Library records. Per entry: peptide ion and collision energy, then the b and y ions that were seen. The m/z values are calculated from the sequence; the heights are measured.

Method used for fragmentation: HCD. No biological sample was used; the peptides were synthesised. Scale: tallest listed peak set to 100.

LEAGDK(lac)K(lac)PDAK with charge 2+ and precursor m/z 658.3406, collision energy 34
[147.11,28] <y1>
[218.15,35] <y2>
[243.13,71] <b2>
[314.17,7] <b3>
[333.18,5] <y3>
[415.73,4] <y6²⁺>
[430.23,100] <y4>
[473.25,3] <y7²⁺>
[501.76,3] <y8²⁺>
[537.28,7] <y9²⁺>
[630.35,38] <y5>
[830.46,19] <y6>
[945.49,9] <y7>
[1002.51,34] <y8>
[1073.55,67] <y9>
[1098.53,3] <b9>
[1202.59,9] <y10>

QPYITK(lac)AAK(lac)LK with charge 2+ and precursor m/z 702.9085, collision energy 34
[147.11,55] <y1>
[226.12,7] <b2>
[260.20,36] <y2>
[401.76,3] <y6²⁺>
[452.28,8] <y7²⁺>
[460.31,32] <y3>
[508.82,3] <y8²⁺>
[531.35,38] <y4>
[602.39,51] <y5>
[802.50,45] <y6>
[903.55,100] <y7>
[945.50,19] <b8>
[1016.64,25] <y8>
[1179.70,28] <y9>

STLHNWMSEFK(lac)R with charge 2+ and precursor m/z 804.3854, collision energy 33
[175.12,30] <y1>
[189.09,6] <b2>
[375.24,2] <y2>
[439.23,23] <b4>
[522.30,15] <y3>
[553.27,23] <b5>
[651.35,7] <y4>
[653.80,30] <y9²⁺>
[710.35,6] <y10²⁺>
[738.38,35] <y5>
[869.42,50] <y6>
[1055.50,68] <y7>
[1169.54,100] <y8>
[1306.60,22] <y9>

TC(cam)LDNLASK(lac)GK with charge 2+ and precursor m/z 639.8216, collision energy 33
[147.11,10] <y1>
[204.13,26] <y2>
[404.25,38] <y3>
[491.28,64] <y4>
[562.32,86] <y5>
[675.40,31] <y6>
[789.45,43] <y7>
[904.47,83] <y8>
[1017.56,100] <y9>

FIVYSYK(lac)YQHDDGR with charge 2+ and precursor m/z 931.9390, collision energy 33
[175.12,20] <y1>
[232.14,67] <y2>
[261.16,100] <b2>
[347.17,34] <y3>
[360.23,35] <b3>
[462.19,14] <y4>
[599.25,30] <y5>
[670.80,12] <y10²⁺>
[727.31,20] <y6>
[752.33,14] <y11²⁺>
[801.86,12] <y12²⁺>
[890.38,67] <y7>
[1090.49,38] <y8>
[1253.55,37] <y9>
[1340.59,75] <y10>
[1503.65,64] <y11>
[1602.72,21] <y12>

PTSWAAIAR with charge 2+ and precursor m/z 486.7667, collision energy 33
[175.12,21] <y1>
[199.11,20] <b2>
[246.16,5] <y2>
[286.14,6] <b3>
[344.20,1] <y6²⁺>
[359.24,6] <y3>
[430.28,19] <y4>
[472.22,1] <b4>
[501.31,42] <y5>
[614.29,1] <b6>
[687.39,31] <y6>
[774.43,100] <y7>
[875.47,72] <y8>

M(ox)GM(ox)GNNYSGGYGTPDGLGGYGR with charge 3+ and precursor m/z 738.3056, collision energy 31
[175.12,17] <y1>
[205.06,5] <b2>
[232.14,8] <y2>
[352.10,5] <b3>
[395.20,10] <y3>
[409.12,3] <b4>
[446.22,51] <y9²⁺>
[452.23,13] <y4>
[496.74,2] <y10²⁺>
[509.25,48] <y5>
[523.16,4] <b5>
[525.25,1] <y11²⁺>
[622.33,3] <y6>
[637.21,16] <b6>
[679.35,49] <y7>
[707.32,1] <y15²⁺>
[794.38,21] <y8>
[800.27,11] <b7>
[887.30,5] <b8>
[891.43,100] <y9>
[944.32,5] <b9>
[992.48,7] <y10>
[1001.35,12] <b10>
[1049.50,26] <y11>
[1164.41,6] <b11>
[1221.43,1] <b12>
[1322.48,1] <b13>
[1326.61,3] <y14>
[1413.64,3] <y15>

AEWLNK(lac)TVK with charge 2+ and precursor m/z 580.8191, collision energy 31
[147.11,74] <y1>
[201.09,75] <b2>
[246.18,18] <y2>
[347.23,37] <y3>
[387.17,39] <b3>
[387.74,3] <y6²⁺>
[407.71,2] <b6²⁺>
[480.78,2] <y7²⁺>
[547.34,29] <y4>
[661.39,100] <y5>
[774.47,89] <y6>
[915.46,1] <b7>
[960.55,54] <y7>

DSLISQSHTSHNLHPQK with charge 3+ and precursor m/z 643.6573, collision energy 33
[147.11,8] <y1>
[203.07,22] <b2>
[316.15,29] <b3>
[372.22,83] <y3>
[509.28,11] <y4>
[599.81,9] <y10²⁺>
[643.32,66] <y11²⁺>
[644.33,4] <b6>
[654.30,5] <b12²⁺>
[707.35,7] <y12²⁺>
[750.87,100] <y13²⁺>
[807.41,40] <y14²⁺>
[863.95,11] <y15²⁺>
[960.50,8] <y8>
[1061.55,37] <y9>
[1198.61,5] <y10>
[1420.68,4] <b13>

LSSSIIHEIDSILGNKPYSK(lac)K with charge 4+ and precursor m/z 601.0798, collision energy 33
[147.11,22] <y1>
[201.12,32] <b2>
[288.16,13] <b3>
[347.23,10] <y2>
[375.19,11] <b4>
[411.74,6] <y6²⁺>
[434.26,14] <y3>
[497.27,12] <y8²⁺>
[553.81,21] <y9²⁺>
[597.32,4] <y4>
[600.99,20] <y15³⁺>
[638.68,9] <y16³⁺>
[653.87,8] <y11²⁺>
[676.38,10] <y17³⁺>
[694.38,100] <y5>
[705.39,9] <y18³⁺>
[711.39,4] <y12²⁺>
[734.40,23] <y19³⁺>
[763.41,35] <y20³⁺>
[767.93,14] <y13²⁺>
[790.42,7] <b15²⁺>
[822.47,11] <y6>
[832.45,22] <y14²⁺>
[867.46,10] <b8>
[900.98,40] <y15²⁺>
[936.51,8] <y7>
[957.52,16] <y16²⁺>
[993.54,47] <y8>
[1014.06,5] <y17²⁺>
[1106.62,29] <y9>
[1182.60,8] <b11>
[1534.85,8] <y13>

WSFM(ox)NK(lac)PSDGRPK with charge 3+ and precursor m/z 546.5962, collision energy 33
[147.11,9] <y1>
[229.15,1] <y4²⁺>
[244.17,9] <y2>
[274.12,3] <b2>
[378.70,15] <y7²⁺>
[421.19,2] <b3>
[441.69,1] <b6²⁺>
[457.29,23] <y4>
[478.76,5] <y8²⁺>
[535.78,1] <y9²⁺>
[568.22,3] <b4>
[572.32,11] <y5>
[609.30,4] <y10²⁺>
[659.35,24] <y6>
[682.27,10] <b5>
[682.84,4] <y11²⁺>
[726.35,5] <y12²⁺>
[756.40,100] <y7>
[956.52,4] <y8>
[1070.56,5] <y9>
[1217.59,1] <y10>